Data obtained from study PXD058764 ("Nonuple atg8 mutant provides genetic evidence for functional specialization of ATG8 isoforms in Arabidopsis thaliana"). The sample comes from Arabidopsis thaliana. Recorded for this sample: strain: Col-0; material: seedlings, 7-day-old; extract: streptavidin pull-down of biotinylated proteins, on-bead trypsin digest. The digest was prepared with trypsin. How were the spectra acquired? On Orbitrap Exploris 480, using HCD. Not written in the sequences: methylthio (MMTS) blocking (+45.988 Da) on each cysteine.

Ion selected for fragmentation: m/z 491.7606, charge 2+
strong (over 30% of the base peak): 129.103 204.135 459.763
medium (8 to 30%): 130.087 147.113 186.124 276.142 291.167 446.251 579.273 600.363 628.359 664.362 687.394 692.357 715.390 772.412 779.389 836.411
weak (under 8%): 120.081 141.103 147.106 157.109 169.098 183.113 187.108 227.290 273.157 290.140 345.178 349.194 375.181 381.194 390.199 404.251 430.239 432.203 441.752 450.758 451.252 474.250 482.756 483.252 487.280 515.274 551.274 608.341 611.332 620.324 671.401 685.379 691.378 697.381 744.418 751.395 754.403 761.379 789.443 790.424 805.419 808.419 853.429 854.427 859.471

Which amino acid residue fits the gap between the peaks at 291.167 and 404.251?
The match is leucine or isoleucine (L/I): gap 113.084, residue mass 113.084.

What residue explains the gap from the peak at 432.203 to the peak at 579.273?
The peaks are 147.070 apart, matching phenylalanine (F) with residue mass 147.068.

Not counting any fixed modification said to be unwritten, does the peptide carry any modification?
Affirmative: oxidation on M3.

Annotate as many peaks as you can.
120.08 (immonium F); 129.10 (y1-H2O); 130.09 (y1-NH3); 147.11 (y1); 186.12 (y2-H2O); 187.11 (y2-NH3); 204.14 (y2); 273.16 (y3-H2O); 290.14 (b5^2+); 291.17 (y3); 375.18 (b3); 381.19 (b7-H2O^2+); 390.20 (b7^2+); 404.25 (y4); 432.20 (b4); 459.76 (parent-CH4SO^2+); 482.76 (parent-H2O^2+); 483.25 (parent-NH3^2+); 515.27 (b5-CH4SO); 551.27 (a5); 579.27 (b5); 608.34 (y6); 628.36 (b6-CH4SO); 664.36 (a6); 691.38 (y7-CH4SO); 692.36 (b6); 715.39 (b7-CH4SO); 751.40 (a7); 761.38 (b7-H2O); 772.41 (b8-CH4SO); 779.39 (b7); 808.42 (a8); 836.41 (b8)

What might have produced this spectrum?
RAM[+15.9949]GFLSGK [99%]

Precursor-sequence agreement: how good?
m/z calculated: 491.7606. Resulting error: +0.1 ppm.

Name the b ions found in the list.
b3, b4, b5, b6, b7 and b8.

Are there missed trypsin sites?
n = 1; after R1.

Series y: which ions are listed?
y1, y2, y3, y4 and y6.